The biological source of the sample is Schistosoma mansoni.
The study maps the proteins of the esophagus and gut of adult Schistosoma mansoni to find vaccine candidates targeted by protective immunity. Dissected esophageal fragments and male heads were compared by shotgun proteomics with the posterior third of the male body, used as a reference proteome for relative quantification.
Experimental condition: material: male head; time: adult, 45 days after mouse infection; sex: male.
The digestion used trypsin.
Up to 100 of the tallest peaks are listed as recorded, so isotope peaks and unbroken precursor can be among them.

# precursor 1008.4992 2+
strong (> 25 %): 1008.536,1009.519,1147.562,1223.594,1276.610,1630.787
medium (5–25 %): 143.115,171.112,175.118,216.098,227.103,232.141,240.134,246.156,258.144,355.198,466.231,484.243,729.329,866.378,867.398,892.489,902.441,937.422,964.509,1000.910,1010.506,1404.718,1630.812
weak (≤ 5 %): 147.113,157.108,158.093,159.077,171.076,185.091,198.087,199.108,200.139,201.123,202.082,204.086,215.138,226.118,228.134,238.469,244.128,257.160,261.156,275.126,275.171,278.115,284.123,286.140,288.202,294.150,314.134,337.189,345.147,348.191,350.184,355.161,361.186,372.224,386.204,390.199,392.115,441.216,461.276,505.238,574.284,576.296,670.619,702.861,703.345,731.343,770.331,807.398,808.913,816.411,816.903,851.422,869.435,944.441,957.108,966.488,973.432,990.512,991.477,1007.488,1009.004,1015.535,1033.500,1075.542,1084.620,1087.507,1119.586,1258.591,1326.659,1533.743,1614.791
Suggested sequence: GISQPEKEPLAHGYGNYR
P(correct): 99%
Modifications: none
Formula: C89H134N26O28
Calculated mass: 2014.9861 Da
Precursor mass error: -1.1 ppm
Cleavages seen: 12 of 17
Peak annotations:
  157.108 y1-H2O
  158.093 y1-NH3
  171.112 b2
  175.118 y1
  198.087 int. SQ-H2O
  199.108 int. PE-CO
  201.123 int. IS
  216.098 int. SQ
  226.118 int. QP
  227.103 int. PE
  240.134 b3-H2O
  258.144 b3
  278.115 int. NY
  355.161 int. QPE
  355.198 int. PEK
  386.204 b4
  466.231 b5-NH3
  484.243 int. PEKE
  574.284 y10 2+
  702.861 y12 2+
  729.329 y6
  851.422 b8-H2O
  866.378 y7
  869.435 b8
  937.422 y8
  966.488 b9
  1147.562 y10
  1258.591 y11-H2O
  1276.610 y11
  1533.743 y13
  1630.787 y14